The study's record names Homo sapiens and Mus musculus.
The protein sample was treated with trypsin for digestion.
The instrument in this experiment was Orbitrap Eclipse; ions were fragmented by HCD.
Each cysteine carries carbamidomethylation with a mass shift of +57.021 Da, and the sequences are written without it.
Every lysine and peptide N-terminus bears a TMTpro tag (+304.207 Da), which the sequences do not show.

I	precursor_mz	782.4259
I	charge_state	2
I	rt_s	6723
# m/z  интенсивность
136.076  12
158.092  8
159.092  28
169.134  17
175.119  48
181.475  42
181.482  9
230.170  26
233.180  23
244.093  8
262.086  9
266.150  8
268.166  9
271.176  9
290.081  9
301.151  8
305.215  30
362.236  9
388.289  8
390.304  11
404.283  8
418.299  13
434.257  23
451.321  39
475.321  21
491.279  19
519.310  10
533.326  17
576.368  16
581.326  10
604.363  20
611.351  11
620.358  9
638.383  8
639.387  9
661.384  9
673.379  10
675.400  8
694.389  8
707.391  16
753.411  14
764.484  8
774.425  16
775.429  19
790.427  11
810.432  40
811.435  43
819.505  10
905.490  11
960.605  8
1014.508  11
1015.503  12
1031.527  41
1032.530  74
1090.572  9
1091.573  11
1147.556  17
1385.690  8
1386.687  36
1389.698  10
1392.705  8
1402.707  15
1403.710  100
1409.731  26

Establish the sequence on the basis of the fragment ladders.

Precursor neutral mass is 1562.837 Da (m/z 782.4259, charge state 2+).

y ions in order from the C-terminus, measured from water plus a proton (19.018):
y1 175.119: +156.101 = R
y? 673.379: +498.260 = residues left unassigned
y? 774.425: +101.046 = T
y? 1031.527: +257.102 = a gap that fits A + W, or C(+57.02) + P, or E + Q (order open)
The whole peptide (MH+) lies 532.32 above the last y ion, matching a gap that fits D + L/I, or E + V, or M + P, after taking off the terminal +304.21 (order open)

We read the b series from the N-terminus, starting from a proton (1.007):
b1 418.299: +417.292 = L/I with the terminal +304.21
b2 533.326: +115.027 = D
b3 661.384: +128.058 = Q
b4 790.427: +129.043 = E
b? 1090.572: +300.145 = residues left unassigned
Difference between MH+ less water and the last b ion: 455.26 = residues left unassigned

b 1090.572 plus y 673.379 differs from the neutral mass plus two protons by 199.10 = a gap that fits A + Q (order open)
b 1090.572 plus y 175.119 differs from the neutral mass plus two protons by 299.16 = a gap that fits L/I + W (order open)

These steps get as far as LDQET[gap 199.10][gap 299.16]R, leaving the gaps open. Each L may be isoleucine.

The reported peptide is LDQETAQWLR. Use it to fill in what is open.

199.10 = AQ (calculated 199.096)
299.16 = WL (calculated 299.163)
The peptide's calculated mass is 1562.838 Da.

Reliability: near certain, 99%
Labelled peaks:
* 175.119 = y1 +R
* 673.379 = y5
* 774.425 = y6 +T
* 1031.527 = y8 +QE
* 418.299 = b1 +L
* 533.326 = b2 +D
* 661.384 = b3 +Q
* 790.427 = b4 +E
* 1090.572 = b7 +TAQ
* 158.092 = y1-NH3
* 271.176 = y2-NH3
* 1014.508 = y8-NH3
* 390.304 = a1
* 301.151 = internal-TAQ
* 159.092 = immonium W
* 305.215 = tag ion
* 1015.503 = y8-NH3 13C
* 1091.573 = b7 13C